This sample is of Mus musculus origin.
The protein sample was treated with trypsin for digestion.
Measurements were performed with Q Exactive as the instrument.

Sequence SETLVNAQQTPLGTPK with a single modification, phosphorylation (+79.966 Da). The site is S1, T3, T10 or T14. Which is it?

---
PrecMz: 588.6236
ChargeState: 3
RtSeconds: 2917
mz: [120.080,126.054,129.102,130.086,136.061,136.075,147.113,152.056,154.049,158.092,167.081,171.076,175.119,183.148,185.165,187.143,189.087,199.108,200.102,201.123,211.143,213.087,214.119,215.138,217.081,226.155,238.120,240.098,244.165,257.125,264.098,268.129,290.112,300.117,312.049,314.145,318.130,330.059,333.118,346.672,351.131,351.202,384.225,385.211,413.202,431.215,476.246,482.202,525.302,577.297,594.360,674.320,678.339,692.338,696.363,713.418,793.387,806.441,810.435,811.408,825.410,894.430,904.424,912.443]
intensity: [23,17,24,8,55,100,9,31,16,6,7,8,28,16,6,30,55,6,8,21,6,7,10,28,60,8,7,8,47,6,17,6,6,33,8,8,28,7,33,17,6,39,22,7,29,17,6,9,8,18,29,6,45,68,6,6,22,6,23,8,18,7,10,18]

The residue carrying it is T14: SETLVNAQQTPLGT[Phospho]PK. y6²⁺ at 346.672, y4 at 482.202 and y6 at 692.338 will fit T14 but will not fit T10. ion(s): b3 at 318.130, y6 at 692.338 and y7 at 793.387 | fits: T14 | does not fit: T3. b2 at 217.081, b3 at 318.130 and y6 at 692.338 will fit T14 but will not fit S1.

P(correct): 0.99
Ion assignments: 147.113 y1; 244.165 y2; 482.202 y4; 692.338 y6; 346.672 y6²⁺; 793.387 y7; 217.081 b2; 318.130 b3; 431.215 b4; 129.102 y1-H2O; 130.086 y1-NH3; 226.155 y2-H2O; 384.225 y4-H3PO4; 594.360 y6-H3PO4; 904.424 y8-NH3; 300.117 b3-H2O; 413.202 b4-H2O; 825.410 b8-H2O; 189.087 a2; 314.145 int. NAQ